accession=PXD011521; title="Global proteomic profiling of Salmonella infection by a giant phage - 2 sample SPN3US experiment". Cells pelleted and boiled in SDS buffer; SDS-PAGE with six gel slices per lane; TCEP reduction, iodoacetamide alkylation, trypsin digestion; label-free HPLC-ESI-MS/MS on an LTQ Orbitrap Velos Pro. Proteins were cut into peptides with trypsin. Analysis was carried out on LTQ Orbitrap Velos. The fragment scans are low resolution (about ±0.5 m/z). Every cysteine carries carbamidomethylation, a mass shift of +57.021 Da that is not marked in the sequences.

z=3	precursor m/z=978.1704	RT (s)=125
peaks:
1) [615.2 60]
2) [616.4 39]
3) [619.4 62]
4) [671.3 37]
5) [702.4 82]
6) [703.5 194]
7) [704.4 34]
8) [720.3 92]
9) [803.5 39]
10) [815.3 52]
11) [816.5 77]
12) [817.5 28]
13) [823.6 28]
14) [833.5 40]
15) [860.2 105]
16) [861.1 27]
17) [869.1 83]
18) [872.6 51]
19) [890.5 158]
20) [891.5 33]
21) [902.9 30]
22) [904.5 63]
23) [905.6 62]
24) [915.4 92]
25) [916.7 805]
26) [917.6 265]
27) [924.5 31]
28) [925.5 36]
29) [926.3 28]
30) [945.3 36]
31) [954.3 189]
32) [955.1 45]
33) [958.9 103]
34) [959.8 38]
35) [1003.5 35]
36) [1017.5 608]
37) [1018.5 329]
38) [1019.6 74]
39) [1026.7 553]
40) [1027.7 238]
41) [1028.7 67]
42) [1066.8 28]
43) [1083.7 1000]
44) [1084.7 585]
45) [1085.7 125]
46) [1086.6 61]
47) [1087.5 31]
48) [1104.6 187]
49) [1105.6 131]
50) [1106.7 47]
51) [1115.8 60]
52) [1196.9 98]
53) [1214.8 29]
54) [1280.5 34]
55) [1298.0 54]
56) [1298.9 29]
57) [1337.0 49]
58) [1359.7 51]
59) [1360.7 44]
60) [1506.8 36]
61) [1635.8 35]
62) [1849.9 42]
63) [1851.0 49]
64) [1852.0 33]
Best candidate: (pyro)-QPCAHVDIISPSAFETIGPIISELINK
ID confidence: near certain, 99%
Molecular formula: C132H210N32O41S | Theoretical neutral mass: 2931.5052 Da | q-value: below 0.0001 | Measured neutral mass: 2931.489 Da | Stretches of unproven order: Q1-I8, P11-A13, P19-I20, S22-I25, N26-K27
Identified fragments: 703.5 (y6), 816.5 (y7), 1026.7 (y9), 1083.7 (y10), 1196.9 (y11), 915.4 (y17^2), 958.9 (y18^2), 904.5 (b8), 1017.5 (b9), 1104.6 (b10), 1359.7 (b13), 1506.8 (b14), 1635.8 (b15), 869.1 (b16^2), 1849.9 (b17), 925.5 (b17^2), 954.3 (b18^2), 1115.8 (b21^2), 1337.0 (b25^2), 860.2 (b16-H2O^2), 916.7 (b17-H2O^2), 1214.8 (b23-H2O^2), 704.4 (y6 iso1), 817.5 (y7 iso1), 1018.5 (b9 iso1), 1027.7 (y9 iso1), 1084.7 (y10 iso1), 1105.6 (b10 iso1), 1360.7 (b13 iso1), 1851.0 (b17 iso1)